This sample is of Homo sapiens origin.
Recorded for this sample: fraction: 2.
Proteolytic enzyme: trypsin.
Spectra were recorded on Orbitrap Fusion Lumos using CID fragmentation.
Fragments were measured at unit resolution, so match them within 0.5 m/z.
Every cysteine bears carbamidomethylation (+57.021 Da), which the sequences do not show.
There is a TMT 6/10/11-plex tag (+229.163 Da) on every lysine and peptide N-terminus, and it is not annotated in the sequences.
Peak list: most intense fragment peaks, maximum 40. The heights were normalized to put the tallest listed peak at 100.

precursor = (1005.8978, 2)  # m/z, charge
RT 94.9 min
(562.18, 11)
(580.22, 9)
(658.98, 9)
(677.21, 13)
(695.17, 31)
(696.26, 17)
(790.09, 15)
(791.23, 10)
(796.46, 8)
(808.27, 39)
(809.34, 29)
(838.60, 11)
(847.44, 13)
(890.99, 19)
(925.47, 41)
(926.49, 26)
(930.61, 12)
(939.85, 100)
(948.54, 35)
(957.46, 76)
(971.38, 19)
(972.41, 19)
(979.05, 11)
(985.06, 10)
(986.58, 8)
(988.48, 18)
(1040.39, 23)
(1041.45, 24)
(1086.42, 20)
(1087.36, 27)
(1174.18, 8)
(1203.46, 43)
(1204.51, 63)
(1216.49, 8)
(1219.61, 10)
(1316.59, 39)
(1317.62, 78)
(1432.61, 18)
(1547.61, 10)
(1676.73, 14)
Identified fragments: y5-18 = 562.18, y5 = 580.22, y6-18 = 677.21, y6 = 695.17, y6+i = 696.26, b5 = 796.46, y7 = 808.27, b6 = 925.47, b6+i = 926.49, y8 = 971.38, b7 = 1040.39, y9 = 1086.42, b8 = 1203.46, b9 = 1316.59
ID: TLS[+79.9663]NAEDYLDDEDSD
ID confidence: more likely than not, 65%
Alternative assignments: T[+79.9663]LSNAEDYLDDEDSD - less likely, 20%
The site of the modification is ambiguous.
From protein: Osteoclast-stimulating factor 1 (OSTF1, Q92882)
Residues: 200-214
Species: Homo sapiens